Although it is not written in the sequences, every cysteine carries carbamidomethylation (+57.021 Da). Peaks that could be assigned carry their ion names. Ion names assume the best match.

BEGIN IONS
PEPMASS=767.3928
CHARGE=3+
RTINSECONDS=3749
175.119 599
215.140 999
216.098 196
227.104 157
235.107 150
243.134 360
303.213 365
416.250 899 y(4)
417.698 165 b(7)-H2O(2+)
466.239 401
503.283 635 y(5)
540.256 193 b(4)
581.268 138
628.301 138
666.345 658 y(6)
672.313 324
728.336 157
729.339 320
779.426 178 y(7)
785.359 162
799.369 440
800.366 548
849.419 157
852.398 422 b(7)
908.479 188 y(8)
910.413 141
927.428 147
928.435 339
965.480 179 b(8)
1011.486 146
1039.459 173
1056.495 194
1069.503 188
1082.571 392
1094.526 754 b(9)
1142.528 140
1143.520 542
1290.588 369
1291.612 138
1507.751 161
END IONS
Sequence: W[Dioxidation]AIHPSQIELANEIYSPTAK (35%); else something unlisted (65%)
Observed mass: 2299.157 Da

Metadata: The sample was sourced from Hyphomicrobium sp. MC8b. Sample details: strain: MC8b; material: cells; medium: mineral minimal medium; time: exponential phase; genome: PRJEB40967. Protein digestion was performed with trypsin. Recorded on Q Exactive HF.